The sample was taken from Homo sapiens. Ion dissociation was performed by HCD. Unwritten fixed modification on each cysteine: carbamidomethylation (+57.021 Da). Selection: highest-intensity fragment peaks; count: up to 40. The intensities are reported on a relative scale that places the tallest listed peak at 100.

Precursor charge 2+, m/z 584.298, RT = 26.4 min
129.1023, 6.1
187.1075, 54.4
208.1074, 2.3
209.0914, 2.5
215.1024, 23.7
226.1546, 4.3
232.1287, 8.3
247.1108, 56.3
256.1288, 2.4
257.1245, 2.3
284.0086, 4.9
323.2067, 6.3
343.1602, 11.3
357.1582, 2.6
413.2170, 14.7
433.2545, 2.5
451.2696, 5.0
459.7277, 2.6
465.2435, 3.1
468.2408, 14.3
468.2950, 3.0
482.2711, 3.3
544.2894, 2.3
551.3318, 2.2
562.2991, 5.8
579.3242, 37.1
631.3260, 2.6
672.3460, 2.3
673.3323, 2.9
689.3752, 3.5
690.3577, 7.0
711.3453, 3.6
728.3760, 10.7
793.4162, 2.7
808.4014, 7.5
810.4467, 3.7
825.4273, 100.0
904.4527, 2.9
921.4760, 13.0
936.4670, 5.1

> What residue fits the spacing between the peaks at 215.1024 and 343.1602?
Between the peaks lies a gap of 128.0578, matching glutamine (Q), for which the residue mass is 128.0586.

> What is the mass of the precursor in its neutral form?
That works out to 1166.581 Da: (m/z − 1.00728) × 2.

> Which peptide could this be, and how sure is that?
DVQPPKQQPM (high)

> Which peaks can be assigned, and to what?
a2 at 187.1075, b2 at 215.1024, PK internal at 226.1546, y2 at 247.1108, QQ internal at 257.1245, PPK internal at 323.2067, b3 at 343.1602, y3-H2O at 357.1582, y7(2+) at 413.2170, PKQQ internal at 482.2711, PPKQQ internal at 579.3242, y5 at 631.3260, y6-NH3 at 711.3453, y6 at 728.3760, b7 at 793.4162, y7-NH3 at 808.4014, y7 at 825.4273, b8-NH3 at 904.4527, b8 at 921.4760, y8-NH3 at 936.4670

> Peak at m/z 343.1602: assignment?
At m/z 343.1602 the ion is b3, which denotes the first 3 residues (DVQ), charge 1+.

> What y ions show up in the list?
y2, y5, y6 and y7.

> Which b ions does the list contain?
b2, b3, b7 and b8.